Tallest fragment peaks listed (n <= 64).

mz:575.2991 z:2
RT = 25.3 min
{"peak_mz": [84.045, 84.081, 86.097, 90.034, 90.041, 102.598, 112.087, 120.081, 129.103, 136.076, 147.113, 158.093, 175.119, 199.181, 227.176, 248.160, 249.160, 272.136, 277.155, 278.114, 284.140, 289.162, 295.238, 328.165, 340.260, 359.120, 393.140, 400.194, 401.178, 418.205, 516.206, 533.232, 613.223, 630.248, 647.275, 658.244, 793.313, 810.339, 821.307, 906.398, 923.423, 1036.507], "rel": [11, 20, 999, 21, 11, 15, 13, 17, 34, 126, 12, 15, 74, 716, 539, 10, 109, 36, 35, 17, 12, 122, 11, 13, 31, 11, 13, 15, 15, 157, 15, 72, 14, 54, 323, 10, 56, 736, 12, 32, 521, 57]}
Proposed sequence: LLIYNDENR [99%]
Modifications: none
Calculated monoisotopic mass: 1148.5826 Da
Intensity explained: 96%
Backbone bonds with an ion: 8 of 8
Order taken from the database: none
Identified fragments:
175.119	y1
289.162	y2
418.205	y3
533.232	y4
647.275	y5
810.339	y6
923.423	y7
1036.507	y8
227.176	b2
340.260	b3
158.093	y1-17
272.136	y2-17
400.194	y3-18
401.178	y3-17
516.206	y4-17
630.248	y5-17
793.313	y6-17
906.398	y7-17
199.181	a2
249.160	IY-28 internal
277.155	IY internal
278.114	YN internal
359.120	NDE internal
393.140	YND internal
84.045	immonium E-18
86.097	immonium L/I
112.087	immonium R-17
136.076	immonium Y

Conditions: The sample material stems from Ursus arctos arctos. Conditions of this sample: material: blood plasma (EDTA); extract: 50K MWCO filter permeate. Protease used: trypsin. Fragmentation was carried out by HCD, with Q Exactive HF as the instrument.